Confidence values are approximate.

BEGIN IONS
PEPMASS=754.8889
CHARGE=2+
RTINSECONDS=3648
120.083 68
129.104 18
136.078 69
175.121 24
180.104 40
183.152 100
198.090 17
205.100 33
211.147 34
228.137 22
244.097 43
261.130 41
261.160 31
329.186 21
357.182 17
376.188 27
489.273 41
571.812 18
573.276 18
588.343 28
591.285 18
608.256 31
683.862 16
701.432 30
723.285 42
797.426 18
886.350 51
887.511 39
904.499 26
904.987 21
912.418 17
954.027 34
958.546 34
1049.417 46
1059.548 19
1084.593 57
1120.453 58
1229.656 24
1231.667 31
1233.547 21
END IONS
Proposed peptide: FGSGW(+15.99)AWLVLDGGK (70%)
Fragment assignments:
| m/z | ion |
|---|---|
| 120.08 | F immonium |
| 489.27 | y5 |
| 887.51 | y8 |
| 958.55 | y9 |
| 205.10 | b2 |
| 261.16 | y3 |
| 701.43 | y7 |
| 588.34 | y6 |
| 376.19 | y4 |
| 129.10 | y1-H2O |
| 571.81 | y10-H2O++ |

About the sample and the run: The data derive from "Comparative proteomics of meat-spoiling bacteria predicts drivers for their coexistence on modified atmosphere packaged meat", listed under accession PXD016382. Sample conditions: material: bacterial cells; medium: meat simulation medium; time: exponential growth phase. Digestion: trypsin. Instrument used: Q Exactive HF-X. Fragmentation used: HCD.